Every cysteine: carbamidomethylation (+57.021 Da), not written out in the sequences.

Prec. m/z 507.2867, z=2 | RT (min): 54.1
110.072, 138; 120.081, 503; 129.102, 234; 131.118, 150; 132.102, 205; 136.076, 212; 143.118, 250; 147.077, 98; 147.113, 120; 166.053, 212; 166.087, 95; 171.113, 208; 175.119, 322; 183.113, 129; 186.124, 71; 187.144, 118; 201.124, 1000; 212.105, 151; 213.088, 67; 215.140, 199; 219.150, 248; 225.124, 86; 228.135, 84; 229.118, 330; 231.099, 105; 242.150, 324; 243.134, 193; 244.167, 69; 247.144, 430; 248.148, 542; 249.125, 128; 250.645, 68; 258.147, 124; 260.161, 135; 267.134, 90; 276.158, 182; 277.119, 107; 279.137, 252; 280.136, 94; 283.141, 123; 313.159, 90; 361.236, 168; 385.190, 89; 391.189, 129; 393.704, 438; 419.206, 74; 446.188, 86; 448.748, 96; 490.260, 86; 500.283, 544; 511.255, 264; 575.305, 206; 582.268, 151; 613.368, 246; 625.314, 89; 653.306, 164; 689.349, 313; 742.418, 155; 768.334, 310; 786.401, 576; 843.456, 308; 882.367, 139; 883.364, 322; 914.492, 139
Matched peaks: a2 (143.12); b2 (171.11); y1 (175.12); a3 (244.17); y4++ (250.65); y8-H2O++ (448.75); y4 (500.28); y5 (613.37); y7 (843.46); y8 (914.49)
Possible sequences:
- VATELPLDR [99%]
Modified residues: none
Precursor mass error: +3.5 ppm
Backbone bonds with an ion: 5 of 8
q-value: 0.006
Precursor neutral mass: 1012.559 Da

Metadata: Species of origin: Danio rerio. Recorded for this sample: material: gut; genotype: wild type. Proteolytic enzyme: trypsin. Acquired on Orbitrap Exploris 480 with HCD.